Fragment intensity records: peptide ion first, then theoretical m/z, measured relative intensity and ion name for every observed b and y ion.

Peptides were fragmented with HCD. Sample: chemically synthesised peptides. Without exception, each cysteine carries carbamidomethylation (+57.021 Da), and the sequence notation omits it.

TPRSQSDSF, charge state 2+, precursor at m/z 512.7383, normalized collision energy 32
166.09	999	y1
199.11	21	b2
253.12	430	y2
285.65	24	b5^2+
329.17	28	b6^2+
355.21	47	b3
386.68	177	b7^2+
442.24	43	b4
462.21	23	y8^2+
570.30	224	b5
657.33	171	b6
772.36	985	b7
826.37	46	y7
859.39	440	b8
923.42	67	y8

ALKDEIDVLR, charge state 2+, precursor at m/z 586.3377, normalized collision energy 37
175.12	220	y1
185.13	56	b2
288.20	46	y2
313.22	7	b3
387.27	359	y3
428.25	56	b4
494.28	240	y8^2+
499.28	7	b9^2+
502.30	175	y4
550.82	21	y9^2+
557.29	22	b5
615.38	248	y5
670.38	5	b6
744.43	431	y6
785.40	15	b7
859.45	999	y7
884.47	9	b8
987.55	323	y8
1100.63	10	y9

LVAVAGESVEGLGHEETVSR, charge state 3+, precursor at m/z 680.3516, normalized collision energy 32
175.12	70	y1
213.16	773	b2
262.15	109	y2
284.20	611	b3
361.22	46	y3
383.27	80	b4
429.21	47	y7^2+
454.30	23	b5
457.72	39	y8^2+
462.27	125	y4
514.26	27	y9^2+
542.77	103	y10^2+
591.31	112	y5
607.29	154	y11^2+
656.83	114	y12^2+
700.34	337	y13^2+
720.35	163	y6
764.87	96	y14^2+
793.38	625	y15^2+
828.89	999	y16^2+
857.41	215	y7
878.43	258	y17^2+
913.95	517	y18^2+
914.43	933	y8
963.48	24	y19^2+
1027.52	107	y9
1084.54	533	y10
1213.58	480	y11
1312.65	117	y12
1399.68	131	y13
1528.72	28	y14
1585.75	33	y15
1656.78	30	y16

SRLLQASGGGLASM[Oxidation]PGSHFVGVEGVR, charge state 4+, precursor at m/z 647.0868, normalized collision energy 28
175.12	23	y1
244.14	14	b2
299.69	76	b5^2+
331.21	38	y3
335.21	58	b6^2+
357.22	16	b3
378.72	78	b7^2+
407.23	33	b8^2+
414.22	26	y12^3+
435.74	73	b9^2+
460.25	38	y4
463.23	13	y13^3+
464.25	140	b10^2+
470.31	86	b4
492.24	24	y14^3+
500.27	30	y9^2+
515.92	73	y15^3+
520.80	104	b11^2+
543.79	11	y10^2+
553.62	61	y16^3+
556.31	60	b12^2+
572.30	26	y11^2+
572.62	13	y17^3+
591.63	31	y18^3+
598.37	170	b5
599.83	17	b13^2+
610.64	20	y19^3+
616.34	116	y6
620.83	702	y12^2+
639.65	22	y20^3+
669.40	226	b6
673.35	17	b14^2+
694.34	151	y13^2+
715.41	43	y7
737.86	602	y14^2+
756.44	156	b7
773.38	999	y15^2+
813.46	90	b8
829.92	131	y16^2+
858.43	136	y17^2+
862.48	44	y8
870.48	84	b9
886.94	126	y18^2+
915.45	165	y19^2+
927.50	329	b10
958.97	61	y20^2+
994.49	27	y21^2+
999.54	19	y9
1040.58	74	b11
1240.64	74	y12

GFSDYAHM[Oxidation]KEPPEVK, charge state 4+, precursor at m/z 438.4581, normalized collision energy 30
147.11	349	y1
205.10	233	b2
246.18	458	y2
285.17	190	y5^2+
375.22	29	y3
448.89	54	y11^3+
472.28	366	y4
487.25	70	y8^2+
516.25	162	y13^3+
555.78	221	y9^2+
569.33	999	y5
591.30	295	y10^2+
672.83	402	y11^2+
730.35	125	y12^2+
826.47	64	y7
973.50	82	y8

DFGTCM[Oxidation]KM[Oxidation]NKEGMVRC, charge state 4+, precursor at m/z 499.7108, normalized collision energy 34
179.05	999	y1
263.10	250	b2
320.12	30	b3
335.15	185	y2
434.22	197	y3
440.21	102	y7^2+
472.55	49	y11^3+
497.23	62	y8^2+
525.89	255	y12^3+
559.57	197	y13^3+
565.26	85	y4
570.75	109	y9^2+
578.58	724	y14^3+
622.28	554	y5
627.60	29	y15^3+
708.32	122	y11^2+
751.32	314	y6
788.33	93	y12^2+
993.46	20	y8